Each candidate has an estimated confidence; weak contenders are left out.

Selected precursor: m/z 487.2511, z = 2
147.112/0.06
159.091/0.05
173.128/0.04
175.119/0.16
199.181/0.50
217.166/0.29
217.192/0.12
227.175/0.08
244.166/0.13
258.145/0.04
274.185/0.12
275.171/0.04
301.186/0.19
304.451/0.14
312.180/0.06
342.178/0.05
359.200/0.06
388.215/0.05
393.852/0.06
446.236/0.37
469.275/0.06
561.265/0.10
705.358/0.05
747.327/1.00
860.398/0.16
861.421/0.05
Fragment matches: y1 +R = 175.119; y3 +PS = 359.200; y4 +S = 446.236; y5 +D = 561.265; y7 +GE = 747.327; b2 +II = 227.175; y3-17 = 342.178; a2 = 199.181
Interpretation: IIGEDSPSR
Probability: 0.99
Other possibilities: none close
Mass error: +0.0 ppm; Protein: Nuclear receptor corepressor 2 (NCOR2, Q9Y618); Location: 1246-1254

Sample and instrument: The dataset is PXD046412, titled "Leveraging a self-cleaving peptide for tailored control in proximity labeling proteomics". Sample origin: Homo sapiens. Experimental condition: material: cells; extract: streptavidin pull-down of biotinylated proteins. Digested with trypsin. Analysis was carried out on Q Exactive HF. Fragments with a clear isotope pattern were recalculated as singly charged ions.